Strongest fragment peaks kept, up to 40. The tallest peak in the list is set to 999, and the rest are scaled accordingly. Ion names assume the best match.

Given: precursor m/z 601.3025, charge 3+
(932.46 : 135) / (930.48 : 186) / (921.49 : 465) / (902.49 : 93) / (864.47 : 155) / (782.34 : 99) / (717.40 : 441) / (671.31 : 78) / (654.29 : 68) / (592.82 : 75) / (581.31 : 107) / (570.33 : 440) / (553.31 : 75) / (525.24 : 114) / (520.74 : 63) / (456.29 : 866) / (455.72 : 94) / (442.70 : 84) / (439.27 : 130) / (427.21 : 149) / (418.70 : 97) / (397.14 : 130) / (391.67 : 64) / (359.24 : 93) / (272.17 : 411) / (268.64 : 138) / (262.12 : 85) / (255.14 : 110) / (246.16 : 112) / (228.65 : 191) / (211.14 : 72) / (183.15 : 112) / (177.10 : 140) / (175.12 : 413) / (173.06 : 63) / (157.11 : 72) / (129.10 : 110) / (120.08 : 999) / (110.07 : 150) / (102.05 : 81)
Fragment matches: nothing assigned
Sequence: unknown

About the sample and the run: Proteins were subjected to digestion with trypsin. Instrument: LTQ Orbitrap Velos (fragmentation by HCD).